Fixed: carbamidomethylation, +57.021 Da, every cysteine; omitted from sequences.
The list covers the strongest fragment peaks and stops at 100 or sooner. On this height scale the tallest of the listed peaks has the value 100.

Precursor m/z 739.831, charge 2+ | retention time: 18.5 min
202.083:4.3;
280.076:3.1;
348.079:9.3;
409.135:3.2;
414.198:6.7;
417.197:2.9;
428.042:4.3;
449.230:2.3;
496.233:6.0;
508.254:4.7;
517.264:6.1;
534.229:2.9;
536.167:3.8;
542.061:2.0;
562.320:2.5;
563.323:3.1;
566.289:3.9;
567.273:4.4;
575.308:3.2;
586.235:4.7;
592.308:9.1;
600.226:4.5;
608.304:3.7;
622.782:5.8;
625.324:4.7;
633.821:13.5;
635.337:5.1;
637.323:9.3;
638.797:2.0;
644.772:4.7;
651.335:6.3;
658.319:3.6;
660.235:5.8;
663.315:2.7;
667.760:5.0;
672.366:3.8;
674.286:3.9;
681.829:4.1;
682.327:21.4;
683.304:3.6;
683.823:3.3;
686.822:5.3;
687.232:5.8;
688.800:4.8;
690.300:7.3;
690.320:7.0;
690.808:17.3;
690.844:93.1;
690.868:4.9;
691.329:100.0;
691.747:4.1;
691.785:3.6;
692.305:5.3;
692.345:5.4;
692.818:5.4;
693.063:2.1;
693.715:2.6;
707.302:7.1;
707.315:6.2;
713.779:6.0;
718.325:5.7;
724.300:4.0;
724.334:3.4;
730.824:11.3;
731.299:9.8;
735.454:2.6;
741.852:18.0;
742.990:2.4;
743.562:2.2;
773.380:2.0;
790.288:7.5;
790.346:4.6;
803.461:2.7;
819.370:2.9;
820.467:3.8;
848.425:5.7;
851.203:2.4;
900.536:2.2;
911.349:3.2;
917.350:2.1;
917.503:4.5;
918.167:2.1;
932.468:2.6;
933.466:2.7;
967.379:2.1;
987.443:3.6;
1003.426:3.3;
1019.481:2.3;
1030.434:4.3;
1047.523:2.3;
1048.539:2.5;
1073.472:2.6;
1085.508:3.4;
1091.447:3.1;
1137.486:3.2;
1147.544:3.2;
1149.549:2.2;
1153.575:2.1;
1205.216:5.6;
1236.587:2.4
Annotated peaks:
y4: 449.230
y5: 562.320
y7: 803.461
y8: 917.503
y10++: 592.308
b7: 917.350
b8: 1030.434
y6-H2O: 672.366
y11-H3PO4++: 633.821
b7-H3PO4: 819.370
b9-H3PO4: 1019.481
b10-H3PO4: 1147.544
precursor-H3PO4++: 690.844
precursor-H2O++: 730.824
Peptide: NT[Phospho]HENIQLSQSK (0.99)
PTMs: phosphorylation on T2
Molecular formula: C57H96N19O25P
Intensity explained: 24%
Bonds covered: 5 of 11
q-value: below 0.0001
Source protein: Membrane-bound glycerophospholipid O-acyltransferase 2 (MBOAT2, Q6ZWT7)
Protein positions: 473-484
Organism: Homo sapiens
Precursor neutral mass: 1477.647 Da
Order not fixed by the main ion series: N1-T2, H3-E4, I6-Q7, S9-K12

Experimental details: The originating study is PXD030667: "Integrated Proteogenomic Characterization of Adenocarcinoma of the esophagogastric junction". The material is from Homo sapiens. The peptides come from proteins digested with trypsin. Instrument of acquisition: autoflex.